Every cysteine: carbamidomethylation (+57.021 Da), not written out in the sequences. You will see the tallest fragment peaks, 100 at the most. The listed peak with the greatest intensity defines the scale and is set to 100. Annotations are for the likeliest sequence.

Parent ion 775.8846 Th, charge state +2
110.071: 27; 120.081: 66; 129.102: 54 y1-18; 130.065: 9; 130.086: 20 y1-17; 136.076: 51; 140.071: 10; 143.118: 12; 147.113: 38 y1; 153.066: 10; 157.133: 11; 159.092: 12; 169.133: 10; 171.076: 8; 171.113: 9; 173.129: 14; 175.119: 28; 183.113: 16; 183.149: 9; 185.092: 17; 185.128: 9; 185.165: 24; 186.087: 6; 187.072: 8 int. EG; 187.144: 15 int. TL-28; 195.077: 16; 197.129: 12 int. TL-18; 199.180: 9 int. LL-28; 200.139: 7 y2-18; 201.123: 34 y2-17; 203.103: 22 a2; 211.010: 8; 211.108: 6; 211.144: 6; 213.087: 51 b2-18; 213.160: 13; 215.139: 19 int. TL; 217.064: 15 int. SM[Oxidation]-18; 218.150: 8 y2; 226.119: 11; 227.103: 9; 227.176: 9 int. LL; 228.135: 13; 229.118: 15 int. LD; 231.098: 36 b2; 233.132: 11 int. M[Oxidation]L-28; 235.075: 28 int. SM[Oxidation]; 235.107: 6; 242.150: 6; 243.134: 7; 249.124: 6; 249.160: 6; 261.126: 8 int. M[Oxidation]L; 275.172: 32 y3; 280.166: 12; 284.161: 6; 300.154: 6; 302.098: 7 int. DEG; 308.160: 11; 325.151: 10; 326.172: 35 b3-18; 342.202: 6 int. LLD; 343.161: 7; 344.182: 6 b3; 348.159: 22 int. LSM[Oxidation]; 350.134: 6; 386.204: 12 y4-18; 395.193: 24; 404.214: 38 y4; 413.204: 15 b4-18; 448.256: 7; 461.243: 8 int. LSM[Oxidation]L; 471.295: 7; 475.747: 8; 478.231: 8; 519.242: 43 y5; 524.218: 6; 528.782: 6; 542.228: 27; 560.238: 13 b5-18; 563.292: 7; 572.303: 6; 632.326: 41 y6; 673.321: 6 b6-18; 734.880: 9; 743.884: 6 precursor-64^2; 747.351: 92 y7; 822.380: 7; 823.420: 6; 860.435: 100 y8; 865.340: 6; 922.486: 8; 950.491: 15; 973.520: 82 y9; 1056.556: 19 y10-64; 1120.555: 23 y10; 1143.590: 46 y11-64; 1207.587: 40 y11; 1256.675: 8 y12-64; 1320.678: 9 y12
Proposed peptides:
1) ETLSM[Oxidation]LLDIDEGAK (prob. 99%)
Mods: oxidation on M5 | Chemical formula: C65H111N15O26S | Theoretical neutral mass: 1549.7545 Da | Intensity explained: 62% | Cleavages seen: 12 of 13 | Neutral mass: 1549.755 Da

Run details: The digest was prepared with trypsin. MS/MS on Orbitrap Exploris 480, fragmentation by HCD.